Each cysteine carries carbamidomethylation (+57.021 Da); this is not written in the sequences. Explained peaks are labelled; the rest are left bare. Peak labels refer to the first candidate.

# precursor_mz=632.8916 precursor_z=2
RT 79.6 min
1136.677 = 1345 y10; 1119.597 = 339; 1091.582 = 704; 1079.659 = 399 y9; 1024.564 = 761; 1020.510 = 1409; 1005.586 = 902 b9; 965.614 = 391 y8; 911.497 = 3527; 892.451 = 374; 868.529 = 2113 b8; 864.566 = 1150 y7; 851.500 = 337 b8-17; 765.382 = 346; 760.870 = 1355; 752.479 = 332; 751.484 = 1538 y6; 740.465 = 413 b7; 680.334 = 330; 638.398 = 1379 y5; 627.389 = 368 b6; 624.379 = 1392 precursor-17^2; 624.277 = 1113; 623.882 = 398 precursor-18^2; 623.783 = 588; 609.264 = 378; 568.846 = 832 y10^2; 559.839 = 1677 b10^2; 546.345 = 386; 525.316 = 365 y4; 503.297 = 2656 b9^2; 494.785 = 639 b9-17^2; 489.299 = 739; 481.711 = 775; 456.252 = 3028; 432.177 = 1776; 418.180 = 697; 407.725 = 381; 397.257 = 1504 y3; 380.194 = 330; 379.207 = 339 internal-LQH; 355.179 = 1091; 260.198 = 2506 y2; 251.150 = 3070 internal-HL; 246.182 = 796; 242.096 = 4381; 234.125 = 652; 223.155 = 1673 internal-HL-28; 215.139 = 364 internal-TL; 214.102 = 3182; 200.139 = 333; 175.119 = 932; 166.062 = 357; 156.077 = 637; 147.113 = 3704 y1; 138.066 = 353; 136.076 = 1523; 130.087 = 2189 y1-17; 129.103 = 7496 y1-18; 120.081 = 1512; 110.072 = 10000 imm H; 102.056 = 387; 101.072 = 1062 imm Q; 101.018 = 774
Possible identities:
* KGNTLLLQHLK (confident, 99%)
Precursor mass error: +1.8 ppm | Bonds covered: 10 of 10 | Organism: Homo sapiens | Precursor neutral mass: 1263.769 Da

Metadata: Sampled organism(s): Homo sapiens. Sample details: material: cells; extract: HLA class I bound peptides (immunoprecipitation); fraction: SCX fraction 3. Spectra were acquired by HCD fragmentation.